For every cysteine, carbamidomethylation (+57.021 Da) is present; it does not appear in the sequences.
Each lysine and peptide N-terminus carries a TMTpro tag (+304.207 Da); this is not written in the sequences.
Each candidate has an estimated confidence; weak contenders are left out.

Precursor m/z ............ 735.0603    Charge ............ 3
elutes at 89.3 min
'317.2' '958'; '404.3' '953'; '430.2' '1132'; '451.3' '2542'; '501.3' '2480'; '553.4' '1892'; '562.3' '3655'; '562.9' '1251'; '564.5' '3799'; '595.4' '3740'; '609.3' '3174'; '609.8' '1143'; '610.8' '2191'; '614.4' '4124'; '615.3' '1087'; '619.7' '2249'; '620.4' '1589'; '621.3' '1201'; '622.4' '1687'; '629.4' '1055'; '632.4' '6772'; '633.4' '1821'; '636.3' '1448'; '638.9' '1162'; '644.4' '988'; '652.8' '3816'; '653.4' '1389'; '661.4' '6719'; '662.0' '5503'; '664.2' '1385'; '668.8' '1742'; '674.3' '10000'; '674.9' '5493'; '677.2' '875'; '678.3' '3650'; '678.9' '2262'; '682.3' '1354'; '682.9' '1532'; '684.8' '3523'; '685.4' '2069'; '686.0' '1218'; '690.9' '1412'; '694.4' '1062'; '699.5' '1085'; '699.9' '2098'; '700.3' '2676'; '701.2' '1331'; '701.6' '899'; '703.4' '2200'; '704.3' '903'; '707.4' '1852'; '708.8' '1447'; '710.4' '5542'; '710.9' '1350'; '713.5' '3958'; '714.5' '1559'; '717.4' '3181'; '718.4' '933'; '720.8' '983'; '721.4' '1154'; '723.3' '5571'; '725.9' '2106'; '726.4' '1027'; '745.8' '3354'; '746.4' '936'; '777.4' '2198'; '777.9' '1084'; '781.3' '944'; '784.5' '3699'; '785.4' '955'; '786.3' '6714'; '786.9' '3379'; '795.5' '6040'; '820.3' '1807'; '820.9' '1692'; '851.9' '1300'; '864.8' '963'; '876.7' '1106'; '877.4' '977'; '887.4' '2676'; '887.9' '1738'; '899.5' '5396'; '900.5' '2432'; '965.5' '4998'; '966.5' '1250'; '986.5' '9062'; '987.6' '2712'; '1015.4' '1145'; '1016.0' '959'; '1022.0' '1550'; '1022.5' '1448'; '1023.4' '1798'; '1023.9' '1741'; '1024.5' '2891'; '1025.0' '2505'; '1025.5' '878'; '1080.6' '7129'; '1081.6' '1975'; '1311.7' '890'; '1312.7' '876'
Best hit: VLDAFDDHSDAVIALAAR
Conf.: 99%
Molecular formula: C91[13C]7H156N24[15N]2O31
Calculated monoisotopic mass: 2202.1605 Da
Error: -0.7 ppm
Cleavages seen: 13 of 17
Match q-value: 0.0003
Source protein: Methylglutaconyl-CoA hydratase (KY5_3580c, A0A291QAK9)
Location: 203-220
Peaks accounted for: y3 at 317.2; b1 at 404.3; y4 at 430.2; y5 at 501.3; y11(2+) at 562.3; b8(2+) at 609.3; y6 at 614.4; y6 13C at 615.3; b3 at 632.4; b3 13C at 633.4; b9(2+) at 652.8; b4-18 at 685.4; b4 at 703.4; b4 13C at 704.3; b10(2+) at 710.4; y7 at 713.5; y7 13C at 714.5; b11(2+) at 745.8; y8 at 784.5; y8 13C at 785.4; y15(2+) at 786.3; b12(2+) at 795.5; b13(2+) at 851.9; b14(2+) at 887.4; y9 at 899.5; b6 at 965.5; b6 13C at 966.5; y10 at 986.5; y10 13C at 987.6; b7 at 1080.6; b7 13C at 1081.6

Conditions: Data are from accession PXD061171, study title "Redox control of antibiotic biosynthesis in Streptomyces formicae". Species: Streptomyces formicae. Sample details: material: whole-cell biomass; medium: SFM agar; time: 5 days growth. Peptides were produced with trypsin as the protease. Which instrument and fragmentation? Orbitrap Eclipse and CID. Fragment tolerance: 0.5 m/z.